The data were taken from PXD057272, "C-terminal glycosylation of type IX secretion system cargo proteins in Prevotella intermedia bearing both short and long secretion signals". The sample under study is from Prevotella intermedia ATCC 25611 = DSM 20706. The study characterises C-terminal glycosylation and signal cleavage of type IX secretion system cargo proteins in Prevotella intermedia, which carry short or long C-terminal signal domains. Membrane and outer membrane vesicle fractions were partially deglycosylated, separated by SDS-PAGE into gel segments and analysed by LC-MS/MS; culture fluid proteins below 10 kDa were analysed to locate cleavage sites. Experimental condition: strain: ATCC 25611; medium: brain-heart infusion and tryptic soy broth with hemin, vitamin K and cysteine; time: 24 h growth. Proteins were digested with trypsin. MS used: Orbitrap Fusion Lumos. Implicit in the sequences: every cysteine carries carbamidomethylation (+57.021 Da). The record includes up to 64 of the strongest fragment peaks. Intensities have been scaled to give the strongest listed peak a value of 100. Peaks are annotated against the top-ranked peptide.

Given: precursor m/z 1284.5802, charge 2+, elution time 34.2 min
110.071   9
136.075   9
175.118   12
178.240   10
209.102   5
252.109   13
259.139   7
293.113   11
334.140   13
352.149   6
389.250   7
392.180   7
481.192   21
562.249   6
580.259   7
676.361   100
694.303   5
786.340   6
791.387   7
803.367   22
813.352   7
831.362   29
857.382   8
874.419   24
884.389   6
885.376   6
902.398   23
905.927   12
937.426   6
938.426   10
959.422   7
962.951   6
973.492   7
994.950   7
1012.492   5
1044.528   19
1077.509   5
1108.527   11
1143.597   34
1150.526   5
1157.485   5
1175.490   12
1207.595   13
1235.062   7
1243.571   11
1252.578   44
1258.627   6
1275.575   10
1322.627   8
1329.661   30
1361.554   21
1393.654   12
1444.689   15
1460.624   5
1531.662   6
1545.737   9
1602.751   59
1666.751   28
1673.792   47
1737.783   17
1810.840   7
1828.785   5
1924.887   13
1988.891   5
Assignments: 175.12 -> y1, 389.25 -> y3, 676.36 -> y6, 791.39 -> y7, 938.43 -> y8, 1108.53 -> y10, 1207.60 -> y11, 1322.63 -> y12, 1393.65 -> y13, 1666.75 -> y16, 902.40 -> b8, 959.42 -> b9, 1175.49 -> b11, 1361.55 -> b13, 1460.62 -> b14, 1531.66 -> b15, 259.14 -> y2-NH3, 874.42 -> y8-CH4SO, 973.49 -> y9-CH4SO, 1044.53 -> y10-CH4SO, 1143.60 -> y11-CH4SO, 1258.63 -> y12-CH4SO, 1329.66 -> y13-CH4SO, 1444.69 -> y14-CH4SO, 1545.74 -> y15-CH4SO, 1602.75 -> y16-CH4SO, 885.38 -> b8-NH3, 1157.49 -> b11-H2O, 1828.79 -> b18-CH4SO, 1252.58 -> prec-CH4SO²⁺, 1275.58 -> prec-H2O²⁺, 392.18 -> internal YEV, 110.07 -> Imm-H, 136.08 -> Imm-Y
Candidates, best first:
#1 ASYEVNHTGTDADVAVM(ox)DGTELTR	0.98
Mods: oxidation on M17 | Intensity explained: 64% | Cleavages seen: 12 of 23 | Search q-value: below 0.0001 | Source protein: Porin (CTM53_07345, A0AAJ3RUD1) | Precursor neutral mass: 2567.146 Da